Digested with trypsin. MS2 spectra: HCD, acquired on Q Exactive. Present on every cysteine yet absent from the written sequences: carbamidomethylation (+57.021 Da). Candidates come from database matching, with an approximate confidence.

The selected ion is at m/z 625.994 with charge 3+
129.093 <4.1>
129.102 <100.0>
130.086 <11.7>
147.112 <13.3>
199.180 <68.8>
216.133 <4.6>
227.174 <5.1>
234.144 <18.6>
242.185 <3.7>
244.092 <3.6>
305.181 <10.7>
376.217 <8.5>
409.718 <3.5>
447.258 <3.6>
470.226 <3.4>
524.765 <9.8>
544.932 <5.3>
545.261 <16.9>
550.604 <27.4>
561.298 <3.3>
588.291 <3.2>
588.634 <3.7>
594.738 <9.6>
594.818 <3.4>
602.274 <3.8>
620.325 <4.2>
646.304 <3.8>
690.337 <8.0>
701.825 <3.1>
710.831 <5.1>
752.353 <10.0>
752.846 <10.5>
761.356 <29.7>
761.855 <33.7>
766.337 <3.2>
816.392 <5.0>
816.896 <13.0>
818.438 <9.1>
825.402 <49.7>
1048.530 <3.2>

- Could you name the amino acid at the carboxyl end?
  Residue: lysine (K).

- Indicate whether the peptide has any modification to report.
  Negative.

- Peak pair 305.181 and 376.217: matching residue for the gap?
  The difference is 71.036, which corresponds to alanine (A), residue mass 71.037.

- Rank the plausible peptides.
  LIKTEQDTEKENAAASK
Confidence: 0.99

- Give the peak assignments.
  147.112,y1 +K
234.144,y2 +S
305.181,y3 +A
376.217,y4 +A
447.258,y5 +A
561.298,y6 +N
690.337,y7 +E
818.438,y8 +K
409.718,y8²⁺
1048.530,y10 +TE
524.765,y10²⁺
646.304,y12²⁺ +QD
710.831,y13²⁺ +E
761.356,y14²⁺ +T
825.402,y15²⁺ +K
550.604,y15³⁺
227.174,b2 +LI
129.102,y1-H2O
130.086,y1-NH3
216.133,y2-H2O
701.825,y13-H2O²⁺
752.353,y14-H2O²⁺
752.846,y14-NH3²⁺
816.392,y15-H2O²⁺
816.896,y15-NH3²⁺
199.180,a2
620.325,precursor-NH3³⁺
242.185,int(IK)
244.092,int(QD)
761.855,y14²⁺ iso1